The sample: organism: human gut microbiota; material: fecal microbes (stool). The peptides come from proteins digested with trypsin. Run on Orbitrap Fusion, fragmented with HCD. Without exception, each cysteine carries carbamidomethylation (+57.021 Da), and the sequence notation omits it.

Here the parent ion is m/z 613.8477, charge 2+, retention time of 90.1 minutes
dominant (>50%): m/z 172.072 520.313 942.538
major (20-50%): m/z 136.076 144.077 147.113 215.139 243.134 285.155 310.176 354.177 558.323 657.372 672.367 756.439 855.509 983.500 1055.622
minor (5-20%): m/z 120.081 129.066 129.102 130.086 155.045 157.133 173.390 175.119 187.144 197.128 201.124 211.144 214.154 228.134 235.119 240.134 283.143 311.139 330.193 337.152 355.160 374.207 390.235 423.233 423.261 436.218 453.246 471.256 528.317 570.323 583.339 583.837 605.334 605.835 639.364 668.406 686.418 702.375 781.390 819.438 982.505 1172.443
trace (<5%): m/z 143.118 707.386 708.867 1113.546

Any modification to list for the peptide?
Yes. The peptide carries the following: carbamylation on the N-terminus.

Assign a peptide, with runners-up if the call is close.
(carb)-QLSVVHPIYK
Match confidence: 90%
Other contenders: nothing close

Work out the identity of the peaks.
172.072 b1, 520.313 y4, 942.538 y8, 136.076 imm Y, 1055.622 y9, 756.439 y6, 285.155 b2, 144.077 a1, 310.176 y2, 147.113 y1, 354.177 b3-H2O, 855.509 y7, 657.372 y5, 453.246 b4-H2O, 355.160 b3-NH3, 129.102 y1-H2O, 605.835 precursor-NH3++ isotope, 605.334 precursor-NH3++, 130.086 y1-NH3, 528.317 y9++, 423.261 y3, 423.233 SVVH internal, 570.323 b5, 201.124 LS internal, 374.207 PIY internal, 211.144 PI internal, 235.119 HP internal, 471.256 b4, 707.386 b6

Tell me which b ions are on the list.
b1, b2, b4, b5 and b6.

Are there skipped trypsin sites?
None were missed.